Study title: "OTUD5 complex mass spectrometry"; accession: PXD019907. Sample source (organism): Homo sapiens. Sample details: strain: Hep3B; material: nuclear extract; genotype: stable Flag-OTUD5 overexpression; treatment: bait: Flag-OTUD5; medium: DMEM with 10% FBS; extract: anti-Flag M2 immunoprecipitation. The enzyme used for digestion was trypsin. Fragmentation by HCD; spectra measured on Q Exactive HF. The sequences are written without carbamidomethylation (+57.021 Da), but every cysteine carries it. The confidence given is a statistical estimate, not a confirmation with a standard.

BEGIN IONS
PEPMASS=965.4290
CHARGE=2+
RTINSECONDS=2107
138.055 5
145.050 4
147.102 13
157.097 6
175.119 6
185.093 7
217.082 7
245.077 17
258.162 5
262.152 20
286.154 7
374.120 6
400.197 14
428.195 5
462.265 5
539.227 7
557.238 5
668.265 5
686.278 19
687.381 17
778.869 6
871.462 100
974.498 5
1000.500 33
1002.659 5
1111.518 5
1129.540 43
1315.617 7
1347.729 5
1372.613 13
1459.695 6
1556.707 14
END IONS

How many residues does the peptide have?
A total of 17 residues.

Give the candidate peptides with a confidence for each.
1. DEEPSGWEEPSPQSISR (99%)

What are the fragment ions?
[(175.119, "y1 +R"), (262.152, "y2 +S"), (462.265, "y4 +SI"), (687.381, "y6 +PQ"), (871.462, "y8 +PS"), (1000.500, "y9 +E"), (1129.540, "y10 +E"), (1315.617, "y11 +W"), (1459.695, "y13 +SG"), (1556.707, "y14 +P"), (778.869, "y14^2+"), (245.077, "b2 +DE"), (374.120, "b3 +E"), (1111.518, "y10-H2O"), (217.082, "a2"), (157.097, "int(PS-CO)"), (185.093, "int(PS)"), (428.195, "int(PSGW)"), (557.238, "int(PSGWE)"), (686.278, "int(PSGWEE)")]

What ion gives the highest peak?
You are looking at y8 at m/z 871.462, which corresponds to the last 8 residues (PSPQSISR), charge 1+.

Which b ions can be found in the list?
b2 and b3.

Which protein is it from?
Trinucleotide repeat-containing gene 6B protein (TNRC6B, Q9UPQ9), residues 869 to 885.